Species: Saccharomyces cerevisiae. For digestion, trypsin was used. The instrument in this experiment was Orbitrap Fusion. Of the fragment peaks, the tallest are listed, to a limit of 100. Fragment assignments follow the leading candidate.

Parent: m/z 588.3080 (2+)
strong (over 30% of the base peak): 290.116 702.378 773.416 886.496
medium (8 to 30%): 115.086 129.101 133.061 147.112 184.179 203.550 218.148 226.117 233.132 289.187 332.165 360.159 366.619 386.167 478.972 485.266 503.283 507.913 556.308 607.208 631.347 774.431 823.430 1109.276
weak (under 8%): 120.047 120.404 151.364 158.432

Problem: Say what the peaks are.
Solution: 147.112 -> y1; 218.148 -> y2; 289.187 -> y3; 503.283 -> y5; 631.347 -> y6; 702.378 -> y7; 773.416 -> y8; 886.496 -> y9; 290.116 -> b3; 129.101 -> y1-H2O; 485.266 -> y5-H2O; 226.117 -> b3-CH4SO; 823.430 -> b9-CH4SO; 115.086 -> a2; 556.308 -> precursor-CH4SO^2+; 332.165 -> int(AM(ox)L); 386.167 -> int(AAQD)

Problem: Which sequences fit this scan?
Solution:
1) AAM(ox)LAAQDVAAK, 99%

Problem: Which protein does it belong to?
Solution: Small ribosomal subunit protein uS11A (RPS14A, P06367), residues 59 to 70; the same sequence is also encoded elsewhere (other genes: 1).

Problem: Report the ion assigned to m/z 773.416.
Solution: That peak, m/z 773.416, is y8: the last 8 residues (AAQDVAAK), charge 1+.

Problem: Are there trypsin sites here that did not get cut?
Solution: It has none.